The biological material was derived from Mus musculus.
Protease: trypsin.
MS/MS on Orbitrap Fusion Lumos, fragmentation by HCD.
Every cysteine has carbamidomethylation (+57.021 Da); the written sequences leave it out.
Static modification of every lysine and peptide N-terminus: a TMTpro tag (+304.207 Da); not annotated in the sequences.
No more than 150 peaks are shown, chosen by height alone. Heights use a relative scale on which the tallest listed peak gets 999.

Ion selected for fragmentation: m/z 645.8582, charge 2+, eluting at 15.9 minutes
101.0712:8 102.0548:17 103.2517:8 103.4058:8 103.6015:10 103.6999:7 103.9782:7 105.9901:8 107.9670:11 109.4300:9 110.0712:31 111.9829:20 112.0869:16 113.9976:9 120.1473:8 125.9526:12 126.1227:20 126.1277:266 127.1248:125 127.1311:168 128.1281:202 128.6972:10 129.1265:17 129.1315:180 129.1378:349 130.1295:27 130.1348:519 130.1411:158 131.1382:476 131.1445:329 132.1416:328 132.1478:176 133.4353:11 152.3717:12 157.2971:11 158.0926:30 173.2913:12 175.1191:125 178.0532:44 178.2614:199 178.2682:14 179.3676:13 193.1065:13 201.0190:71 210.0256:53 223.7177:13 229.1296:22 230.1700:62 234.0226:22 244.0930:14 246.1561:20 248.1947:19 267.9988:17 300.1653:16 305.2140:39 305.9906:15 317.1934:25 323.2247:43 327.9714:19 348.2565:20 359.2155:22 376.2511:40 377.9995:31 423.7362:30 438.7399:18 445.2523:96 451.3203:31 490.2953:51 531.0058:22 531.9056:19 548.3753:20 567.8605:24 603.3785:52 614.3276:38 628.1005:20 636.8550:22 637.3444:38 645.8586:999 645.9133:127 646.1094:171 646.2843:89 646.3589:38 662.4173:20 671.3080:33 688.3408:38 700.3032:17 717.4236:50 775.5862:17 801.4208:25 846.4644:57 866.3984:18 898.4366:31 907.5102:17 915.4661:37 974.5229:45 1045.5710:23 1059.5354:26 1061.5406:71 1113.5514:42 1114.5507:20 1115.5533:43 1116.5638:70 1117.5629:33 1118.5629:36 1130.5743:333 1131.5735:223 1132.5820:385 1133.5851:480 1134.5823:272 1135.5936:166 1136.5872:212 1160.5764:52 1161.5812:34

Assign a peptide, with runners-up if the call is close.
{"ANLNEQAAR": "99%"}

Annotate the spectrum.
Imm-Q at 101.0712; Imm-E at 102.0548; Imm-R-NH3 at 112.0869; reporter ion at 126.1227; reporter ion at 126.1277; reporter ion at 127.1248; reporter ion at 127.1311; reporter ion at 128.1281; reporter ion at 129.1265; reporter ion at 129.1315; reporter ion at 129.1378; reporter ion at 130.1295; reporter ion at 130.1348; reporter ion at 130.1411; reporter ion at 131.1382; reporter ion at 131.1445; reporter ion at 132.1416; reporter ion at 132.1478; y1-NH3 at 158.0926; y1 at 175.1191; y2-NH3 at 229.1296; y2 at 246.1561; y3-NH3 at 300.1653; whole tag at 305.2140; y3 at 317.1934; a1 at 348.2565; b1 at 376.2511; y4 at 445.2523; b2 at 490.2953; b3 at 603.3785; parent-H2O²⁺ at 636.8550; parent-NH3²⁺ at 637.3444; parent²⁺ at 645.8586; y6-NH3 at 671.3080; y6 at 688.3408; b4 at 717.4236; y7 at 801.4208; b5 at 846.4644; y8-NH3 at 898.4366; y8 at 915.4661; b6 at 974.5229

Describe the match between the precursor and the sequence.
Using the theoretical m/z of 645.8579, one obtains an error of +0.5 ppm.

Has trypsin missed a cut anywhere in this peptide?
It has none.

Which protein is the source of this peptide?
Alpha-internexin (Ina, P46660), residues 292 to 300.